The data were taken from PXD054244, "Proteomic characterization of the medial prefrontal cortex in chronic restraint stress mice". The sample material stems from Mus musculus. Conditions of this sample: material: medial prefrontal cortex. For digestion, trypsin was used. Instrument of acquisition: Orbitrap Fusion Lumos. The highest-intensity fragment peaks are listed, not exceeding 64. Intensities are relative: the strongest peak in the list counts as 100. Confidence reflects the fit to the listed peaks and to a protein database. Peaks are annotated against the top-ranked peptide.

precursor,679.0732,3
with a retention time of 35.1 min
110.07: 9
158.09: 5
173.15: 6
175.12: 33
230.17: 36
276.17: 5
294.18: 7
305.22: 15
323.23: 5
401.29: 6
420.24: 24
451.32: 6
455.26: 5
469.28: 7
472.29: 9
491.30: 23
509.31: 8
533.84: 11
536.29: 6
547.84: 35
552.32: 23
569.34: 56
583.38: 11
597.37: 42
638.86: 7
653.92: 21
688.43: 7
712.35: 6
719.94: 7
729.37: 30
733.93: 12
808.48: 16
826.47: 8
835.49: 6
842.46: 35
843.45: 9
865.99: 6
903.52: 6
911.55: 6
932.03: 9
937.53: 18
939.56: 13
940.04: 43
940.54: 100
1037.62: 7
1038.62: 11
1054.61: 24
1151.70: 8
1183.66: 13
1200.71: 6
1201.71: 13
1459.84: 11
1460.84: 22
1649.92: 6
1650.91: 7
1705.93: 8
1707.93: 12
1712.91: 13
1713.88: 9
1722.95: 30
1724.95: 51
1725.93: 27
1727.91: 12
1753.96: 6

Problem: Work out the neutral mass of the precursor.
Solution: Multiplying (m/z − 1.00728) by 3 gives a neutral mass of 2034.198 Da.

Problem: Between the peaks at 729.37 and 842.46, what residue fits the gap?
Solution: Difference 113.09, in line with leucine or isoleucine (L/I) (residue mass 113.08).

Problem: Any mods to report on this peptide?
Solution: The answer is yes: a TMTpro tag on the N-terminus, a TMTpro tag on K2 and carbamidomethylation on C7.

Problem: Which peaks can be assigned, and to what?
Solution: 158.09 y1-17, 175.12 y1, 276.17 y2, 294.18 internal-PPV, 305.22 cleaved tag, 420.24 b1, 455.26 y4-17, 472.29 y4, 491.30 b3^2, 547.84 b4^2, 552.32 y5-17, 569.34 y5, 597.37 b5^2, 653.92 b6^2, 712.35 y6-17, 729.37 y6, 733.93 b7^2, 808.48 y11^2, 842.46 y7, 1054.61 y9, 1183.66 y10

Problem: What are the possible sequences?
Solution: [TMTpro]-DK[TMTpro]ELVIC[Carbamidomethyl]PPVTR, very high

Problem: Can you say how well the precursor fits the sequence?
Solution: The error is +9.1 ppm relative to the theoretical m/z of 679.0670.

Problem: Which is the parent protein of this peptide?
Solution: WD repeat-containing protein 7 (Wdr7, Q920I9), residues 320 to 331.